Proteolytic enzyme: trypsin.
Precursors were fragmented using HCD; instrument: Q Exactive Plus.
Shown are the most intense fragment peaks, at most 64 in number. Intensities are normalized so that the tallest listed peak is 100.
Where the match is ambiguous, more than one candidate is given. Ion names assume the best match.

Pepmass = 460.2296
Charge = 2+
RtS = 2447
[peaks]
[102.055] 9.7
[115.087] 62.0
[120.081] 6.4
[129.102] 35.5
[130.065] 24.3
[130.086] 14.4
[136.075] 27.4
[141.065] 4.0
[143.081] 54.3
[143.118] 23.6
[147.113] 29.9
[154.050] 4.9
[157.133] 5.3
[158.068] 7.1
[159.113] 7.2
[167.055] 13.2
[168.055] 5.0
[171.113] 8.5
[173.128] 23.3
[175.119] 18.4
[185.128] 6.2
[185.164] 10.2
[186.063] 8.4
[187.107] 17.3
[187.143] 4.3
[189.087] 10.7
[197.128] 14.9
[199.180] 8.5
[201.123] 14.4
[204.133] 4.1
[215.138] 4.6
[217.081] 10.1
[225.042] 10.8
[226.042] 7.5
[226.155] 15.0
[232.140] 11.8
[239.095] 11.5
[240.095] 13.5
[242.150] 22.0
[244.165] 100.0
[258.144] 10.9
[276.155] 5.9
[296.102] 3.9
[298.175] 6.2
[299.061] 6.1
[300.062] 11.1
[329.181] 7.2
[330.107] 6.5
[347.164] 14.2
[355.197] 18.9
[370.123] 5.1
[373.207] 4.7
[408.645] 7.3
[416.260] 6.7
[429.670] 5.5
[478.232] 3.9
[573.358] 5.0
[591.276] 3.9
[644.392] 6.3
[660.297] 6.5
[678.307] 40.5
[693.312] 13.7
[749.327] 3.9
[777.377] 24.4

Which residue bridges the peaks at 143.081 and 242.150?
That is a gap of 99.069, so it matches valine (V) (residue mass 99.068).

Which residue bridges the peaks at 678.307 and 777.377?
For a gap of 99.070, the match is valine (V), with residue mass 99.068.

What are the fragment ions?
- 147.113: y1
- 244.165: y2
- 373.207: y3
- 591.276: y4
- 678.307: y5
- 777.377: y6
- 143.081: b2
- 242.150: b3
- 329.181: b4
- 129.102: y1-H2O
- 130.086: y1-NH3
- 226.155: y2-H2O
- 355.197: y3-H2O
- 660.297: y5-H2O
- 115.087: a2
- 143.118: int. AV-CO
- 159.113: int. VS-CO
- 171.113: int. AV
- 187.107: int. VS
- 258.144: int. AVS
- 102.055: immonium E

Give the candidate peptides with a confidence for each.
AAVSW(diox)EPK
Confidence in the match: highly likely

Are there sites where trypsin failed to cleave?
No missed sites.

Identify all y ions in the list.
y1, y2, y3, y4, y5 and y6.